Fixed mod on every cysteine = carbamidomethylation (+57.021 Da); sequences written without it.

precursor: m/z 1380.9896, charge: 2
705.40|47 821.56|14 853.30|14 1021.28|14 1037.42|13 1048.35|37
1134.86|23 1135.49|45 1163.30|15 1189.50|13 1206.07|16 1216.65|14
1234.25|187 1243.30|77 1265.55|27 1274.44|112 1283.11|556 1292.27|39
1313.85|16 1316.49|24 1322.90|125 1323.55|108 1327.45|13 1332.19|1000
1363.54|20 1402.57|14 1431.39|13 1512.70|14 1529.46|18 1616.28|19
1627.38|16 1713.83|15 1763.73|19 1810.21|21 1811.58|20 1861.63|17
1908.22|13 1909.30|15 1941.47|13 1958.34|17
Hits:
  KVHPFEDS[+79.9663]DS[+79.9663]S[+79.9663]EDEVDWQDTR: 85%
  other: 15%
Elemental formula: C106H156N29O52P3
Mass error: -0.7 ppm
Share of listed intensity explained: 55%
Source protein: Serine/threonine-protein kinase RIO3 (Riok3, Q9DBU3)
Species: Mus musculus
Order taken from the database: K1-D9, E12-D13, E14-D16, W17-D19, T20-R21
Assignments:
| m/z | ion |
|---|---|
| 1332.19 | precursor-H3PO4++ |
| 1234.25 | b19-H2O++ |
| 1274.44 | y10-H2O or a10 |
| 1243.30 | b19++ |
| 705.40 | y5 |
| 1135.49 | b9 |
| 1292.27 | y10 |
| 1048.35 | y8 |
| 1037.42 | b9-H3PO4 |

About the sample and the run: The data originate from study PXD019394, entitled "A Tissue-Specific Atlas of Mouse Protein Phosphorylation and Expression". The sample was taken from Mus musculus. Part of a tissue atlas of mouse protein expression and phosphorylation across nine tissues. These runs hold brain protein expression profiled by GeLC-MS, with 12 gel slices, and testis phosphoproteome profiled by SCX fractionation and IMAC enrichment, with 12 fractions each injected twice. Conditions of this sample: run type: fraction series; material: testis; extract: phosphopeptides, SCX-IMAC enrichment; fraction: 11. Proteins were subjected to digestion with trypsin. Peptides were fragmented with CID and the spectra were recorded on LTQ Orbitrap. The fragment scans are low resolution (about ±0.5 m/z).